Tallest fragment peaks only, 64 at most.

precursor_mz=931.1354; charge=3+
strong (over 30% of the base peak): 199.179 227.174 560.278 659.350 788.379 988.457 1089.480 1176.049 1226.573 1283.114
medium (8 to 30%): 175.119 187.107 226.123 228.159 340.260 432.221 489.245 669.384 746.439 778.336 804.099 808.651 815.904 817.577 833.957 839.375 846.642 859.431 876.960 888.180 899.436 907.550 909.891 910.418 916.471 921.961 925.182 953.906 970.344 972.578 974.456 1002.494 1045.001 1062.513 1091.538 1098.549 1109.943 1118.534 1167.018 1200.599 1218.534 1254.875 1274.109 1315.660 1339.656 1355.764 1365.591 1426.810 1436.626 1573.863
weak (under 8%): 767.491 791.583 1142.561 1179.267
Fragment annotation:
mz,ion
175.119,y1 +R
432.221,y3 +QE
489.245,y4 +G
560.278,y5 +A
659.350,y6 +V
788.379,y7 +E
859.431,y8 +A
974.456,y9 +D
1089.480,y10 +D
1218.534,y11 +E
1365.591,y12 +F
1436.626,y13 +A
910.418,y17^2+
988.457,y18^2+ +R
1045.001,y19^2+ +L
1118.534,y20^2+ +F
1176.049,y21^2+ +D
1226.573,y22^2+ +T
1283.114,y23^2+ +L
1339.656,y24^2+ +L
227.174,b2 +IL
340.260,b3 +L
972.578,b8
1355.764,b12
1426.810,b13 +A
1573.863,b14 +F
1002.494,b18^2+
1274.109,y23-H2O^2+
669.384,b12-H2O^2+
199.179,a2
Interpretation: ILLTDFLRPQSAAFEDDAEVAGQER
Probability: 99%
Formula: C122H191N33O42
Share of listed intensity explained: 71%
Bond coverage: 20 of 24
From protein: Uncharacterized protein (TGME49_275490, S8EZ80)
Organism: Toxoplasma gondii
Stretches of unproven order: P9-A12, Q23-E24

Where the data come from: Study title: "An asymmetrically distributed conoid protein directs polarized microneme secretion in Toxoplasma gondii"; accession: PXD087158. Organism: Toxoplasma gondii ME49. Experimental condition: extract: streptavidin enrichment of biotinylated proteins, in-gel tryptic digest. Proteolysis was carried out with trypsin.